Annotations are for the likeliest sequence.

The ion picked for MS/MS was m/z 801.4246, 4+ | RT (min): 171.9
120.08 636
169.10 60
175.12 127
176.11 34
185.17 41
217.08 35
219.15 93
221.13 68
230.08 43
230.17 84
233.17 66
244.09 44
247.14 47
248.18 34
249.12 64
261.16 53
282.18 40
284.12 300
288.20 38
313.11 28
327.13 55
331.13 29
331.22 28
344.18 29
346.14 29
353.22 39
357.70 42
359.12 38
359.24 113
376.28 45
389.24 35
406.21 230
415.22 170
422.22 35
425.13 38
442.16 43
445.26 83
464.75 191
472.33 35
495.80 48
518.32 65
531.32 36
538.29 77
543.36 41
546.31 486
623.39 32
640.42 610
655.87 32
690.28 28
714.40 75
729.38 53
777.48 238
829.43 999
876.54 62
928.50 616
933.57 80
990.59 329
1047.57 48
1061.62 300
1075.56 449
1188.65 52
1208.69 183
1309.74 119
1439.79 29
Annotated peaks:
| m/z | ion |
|---|---|
| 120.08 | immonium F |
| 169.10 | int PA |
| 175.12 | y1 |
| 217.08 | int TD |
| 219.15 | int VF-CO |
| 221.13 | int FT-CO |
| 230.08 | int DN |
| 230.17 | intact tag |
| 233.17 | int FI-CO |
| 244.09 | int NE |
| 247.14 | int VF |
| 249.12 | int FT |
| 261.16 | int FI |
| 282.18 | int PAI |
| 284.12 | int PAD |
| 288.20 | y2 |
| 313.11 | int TDN-H2O |
| 331.13 | int TDN |
| 331.22 | b1 |
| 353.22 | int PAIA |
| 359.12 | int DNE |
| 359.24 | y3 |
| 389.24 | y7²⁺ |
| 445.26 | b2 |
| 472.33 | y4 |
| 495.80 | y10²⁺ |
| 518.32 | a3 |
| 531.32 | y11²⁺ |
| 543.36 | y5 |
| 546.31 | b3 |
| 623.39 | y6-NH3 |
| 640.42 | y6 |
| 714.40 | b5 |
| 777.48 | y7 |
| 829.43 | b6 |
| 876.54 | y8 |
| 928.50 | b7 |
| 933.57 | y9 |
| 990.59 | y10 |
| 1047.57 | a8 |
| 1061.62 | y11 |
| 1075.56 | b8 |
| 1188.65 | b9 |
| 1208.69 | y12 |
| 1309.74 | y13 |
Likeliest peptide: [+229.1629]-TNTPADVFIVFTDNETFAGGVHPAIALR
Conf.: 0.99
Modified residues: a TMT 6/10/11-plex tag on the N-terminus
Formula: C143[13C]4H225N36[15N]O43
Matched intensity: 85%
Cleavages seen: 21 of 27
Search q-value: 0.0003
Protein match: RNA-binding protein RO60 (RO60, P10155)
Position in protein: 457-484
Species: Homo sapiens

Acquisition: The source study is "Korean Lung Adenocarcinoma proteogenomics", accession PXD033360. Sampled organism(s): Homo sapiens. Experimental condition: material: lung tissue; clinical group: never-smoker lung adenocarcinoma without EGFR or ALK alteration; extract: tryptic peptides, high-pH reversed-phase fraction, global proteome; fraction: 6. The peptides come from proteins digested with trypsin. Instrument used: Q Exactive. Fragmentation used: HCD.